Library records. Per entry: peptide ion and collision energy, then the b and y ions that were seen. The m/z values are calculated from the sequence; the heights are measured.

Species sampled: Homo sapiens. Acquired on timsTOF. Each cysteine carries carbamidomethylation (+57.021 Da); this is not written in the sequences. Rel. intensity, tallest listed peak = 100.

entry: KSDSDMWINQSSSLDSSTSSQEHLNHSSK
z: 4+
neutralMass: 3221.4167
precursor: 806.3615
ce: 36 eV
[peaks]
[425.674,56.6] [b(7)^2+]
[533.220,31.8] [b(5)]
[539.237,58.9] [b(9)^2+]
[572.279,22.0] [y(5)]
[603.266,46.2] [b(10)^2+]
[646.782,54.3] [b(11)^2+]
[664.261,43.4] [b(6)]
[685.363,30.6] [y(6)]
[721.337,60.7] [y(13)^2+]
[764.853,58.9] [y(14)^2+]
[822.366,100.0] [y(15)^2+]
[822.422,35.3] [y(7)]
[850.340,39.3] [b(7)]
[878.908,34.7] [y(16)^2+]
[922.424,80.9] [y(17)^2+]
[951.464,16.8] [y(8)]
[963.424,52.6] [b(8)]
[965.940,65.3] [y(18)^2+]
[1009.456,45.1] [y(19)^2+]
[1073.486,49.7] [y(20)^2+]
[1077.467,26.0] [b(9)]
[1130.507,34.1] [y(21)^2+]
[1136.487,25.4] [b(21)^2+]
[1205.526,11.6] [b(10)]

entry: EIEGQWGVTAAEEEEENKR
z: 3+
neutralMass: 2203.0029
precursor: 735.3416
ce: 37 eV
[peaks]
[372.177,54.5] [b(3)]
[417.257,4.8] [y(3)]
[429.198,29.1] [b(4)]
[546.299,45.0] [y(4)]
[557.257,30.7] [b(5)]
[567.257,100.0] [y(9)^2+]
[602.776,38.6] [y(10)^2+]
[653.299,48.7] [y(11)^2+]
[675.342,41.8] [y(5)]
[702.834,42.3] [y(12)^2+]
[731.344,42.8] [y(13)^2+]
[743.336,36.0] [b(6)]
[800.357,46.0] [b(7)]
[804.385,27.0] [y(6)]
[824.384,96.8] [y(14)^2+]
[888.413,33.3] [y(15)^2+]
[899.426,40.2] [b(8)]
[916.924,41.8] [y(16)^2+]
[933.427,40.2] [y(7)]
[981.445,32.8] [y(17)^2+]
[1062.470,39.2] [y(8)]
[1133.507,31.7] [y(9)]
[1142.548,16.9] [b(11)]
[1204.544,24.3] [y(10)]
[1305.592,21.2] [y(11)]
[1461.682,12.7] [y(13)]

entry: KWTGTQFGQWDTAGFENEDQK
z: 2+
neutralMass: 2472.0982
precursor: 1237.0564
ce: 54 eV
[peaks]
[275.171,23.6] [y(2)]
[315.182,62.9] [b(2)]
[390.198,100.0] [y(3)]
[416.229,82.0] [b(3)]
[519.241,48.3] [y(4)]
[633.284,68.6] [y(5)]
[702.357,65.2] [b(6)]
[762.326,54.0] [y(6)]
[906.447,69.7] [b(8)]
[909.395,39.3] [y(7)]
[1138.501,31.5] [y(10)]

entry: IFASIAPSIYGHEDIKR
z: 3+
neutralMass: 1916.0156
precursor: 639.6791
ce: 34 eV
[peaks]
[261.160,13.8] [b(2)]
[332.197,6.9] [b(3)]
[399.217,18.9] [y(6)^2+]
[416.298,7.8] [y(3)]
[419.229,20.2] [b(4)]
[427.728,12.8] [y(7)^2+]
[509.259,27.8] [y(8)^2+]
[531.325,9.9] [y(4)]
[532.313,12.9] [b(5)]
[565.801,21.7] [y(9)^2+]
[603.350,9.2] [b(6)]
[609.317,39.4] [y(10)^2+]
[657.844,83.9] [y(11)^2+]
[660.367,12.2] [y(5)]
[693.362,100.0] [y(12)^2+]
[693.856,39.4] [b(13)^2+]
[749.904,16.1] [y(13)^2+]
[793.420,40.2] [y(14)^2+]
[797.426,12.0] [y(6)]
[828.939,69.8] [y(15)^2+]
[854.448,51.0] [y(7)]
[902.473,19.7] [y(16)^2+]
[1017.511,17.1] [y(8)]
[1130.595,12.0] [y(9)]
[1217.627,18.5] [y(10)]
[1314.680,28.1] [y(11)]
[1385.717,8.3] [y(12)]
[1386.705,4.2] [b(13)]

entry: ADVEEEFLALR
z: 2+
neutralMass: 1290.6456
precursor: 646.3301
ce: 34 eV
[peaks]
[359.240,68.6] [y(3)]
[415.182,100.0] [b(4)]
[472.324,62.8] [y(4)]
[619.393,78.1] [y(5)]
[748.435,87.6] [y(6)]
[877.478,88.6] [y(7)]
[1006.520,35.2] [y(8)]